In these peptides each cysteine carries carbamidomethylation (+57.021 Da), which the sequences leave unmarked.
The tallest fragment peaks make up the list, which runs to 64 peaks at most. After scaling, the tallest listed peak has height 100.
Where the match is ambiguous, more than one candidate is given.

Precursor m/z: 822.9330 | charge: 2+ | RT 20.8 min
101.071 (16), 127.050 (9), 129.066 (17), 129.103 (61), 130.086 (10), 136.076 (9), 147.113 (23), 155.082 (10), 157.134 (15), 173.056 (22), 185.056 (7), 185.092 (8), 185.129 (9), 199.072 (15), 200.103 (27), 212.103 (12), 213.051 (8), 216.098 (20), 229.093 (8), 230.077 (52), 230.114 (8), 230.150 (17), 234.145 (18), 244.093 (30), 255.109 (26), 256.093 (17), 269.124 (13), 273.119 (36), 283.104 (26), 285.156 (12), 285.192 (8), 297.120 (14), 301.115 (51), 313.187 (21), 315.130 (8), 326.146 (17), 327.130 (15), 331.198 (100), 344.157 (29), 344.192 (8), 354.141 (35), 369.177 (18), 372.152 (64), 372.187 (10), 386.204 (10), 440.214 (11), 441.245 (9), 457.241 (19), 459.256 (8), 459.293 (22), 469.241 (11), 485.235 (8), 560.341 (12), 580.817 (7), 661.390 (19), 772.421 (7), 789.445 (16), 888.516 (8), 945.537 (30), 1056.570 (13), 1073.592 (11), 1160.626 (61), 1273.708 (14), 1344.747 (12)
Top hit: GN(deam)GAAISQGVQTTKPSK (high, 95%)
Modifications: deamidation on N2; Elemental formula: C68H117N21O26; Monoisotopic mass: 1643.8479 Da; Precursor mass error: +2.2 ppm; Share of listed intensity explained: 82%; Backbone bonds with an ion: 15 of 16; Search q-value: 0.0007; From protein: Immmunoglobulin lambda light chain variable region (IGL, A0A0A1E3W4); Taxon: Equus caballus; Precursor neutral mass: 1643.851 Da; Order not shown by the fragments: G1-N2
Peak labels:
  147.11 y1
  234.15 y2
  331.20 y3
  459.29 y4
  560.34 y5
  661.39 y6
  789.45 y7
  888.52 y8
  945.54 y9
  1073.59 y10
  1160.63 y11
  580.82 y11 2+
  1273.71 y12
  1344.75 y13
  173.06 b2
  230.08 b3
  301.12 b4
  372.15 b5
  485.24 b6
  129.10 y1-H2O
  130.09 y1-NH3
  313.19 y3-H2O
  772.42 y7-NH3
  1056.57 y10-NH3
  213.05 b3-NH3
  283.10 b4-H2O
  354.14 b5-H2O
  273.12 a4
  344.16 a5
  457.24 a6
  129.07 int(GA)
  157.13 int(AI-CO)
  185.09 int(PS)
  185.13 int(AI)
  200.10 int(GAA)
  212.10 int(QT-H2O)
  216.10 int(SQ)
  230.11 int(QT)
  230.15 int(TK)
  244.09 int(N(deam)GA)
  285.16 int(QGV)
  315.13 int(N(deam)GAA)
  372.19 int(SQGV)
  386.20 int(ISQG)
  459.26 int(QTTK)
  101.07 imm Q

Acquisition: Biological source: Equus caballus. The sample: material: synovial fluid; extract: native (no depletion). Proteins were proteolysed with trypsin. Spectra were acquired on Q Exactive.